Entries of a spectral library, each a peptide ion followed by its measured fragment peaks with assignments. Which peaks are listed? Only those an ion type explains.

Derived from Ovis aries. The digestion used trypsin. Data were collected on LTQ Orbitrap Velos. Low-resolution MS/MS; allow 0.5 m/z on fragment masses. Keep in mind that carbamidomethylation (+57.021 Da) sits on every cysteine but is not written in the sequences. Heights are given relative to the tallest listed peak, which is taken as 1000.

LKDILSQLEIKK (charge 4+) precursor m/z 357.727
* 129.1 | 107 (y1-H2O)
* 147.0 | 66 (y1)
* 242.1 | 36 (b2)
* 292.2 | 103 (b5(2+))
* 329.1 | 104 (a3)
* 423.4 | 1000 (y7(2+))
* 470.3 | 177 (b4)
* 471.2 | 69 (b4 M+1)
* 583.5 | 33 (b5)
* 630.4 | 33 (y5)
Assignment confidence: high, 98%

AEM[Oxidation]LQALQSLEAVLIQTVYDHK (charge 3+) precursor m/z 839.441
* 461.3 | 151 (b4)
* 562.4 | 151 (y4)
* 571.3 | 154 (b5-H2O)
* 589.4 | 177 (b5)
* 642.4 | 115 (b6-H2O or b12-H2O(2+))
* 660.4 | 184 (b6)
* 661.4 | 185 (y5)
* 762.6 | 170 (y6)
* 773.6 | 249 (b7)
* 872.7 | 339 (y15(2+))
* 890.6 | 237 (y7)
* 901.5 | 120 (b8)
* 964.8 | 1000 (y17(2+))
* 1003.6 | 206 (y8)
* 1028.9 | 681 (y18(2+))
* 1085.1 | 459 (y19(2+))
* 1116.7 | 272 (y9)
* 1117.8 | 116 (y9 M+1)
* 1158.9 | 141 (y20(2+))
* 1215.8 | 199 (y10)
Assignment confidence: high, 99%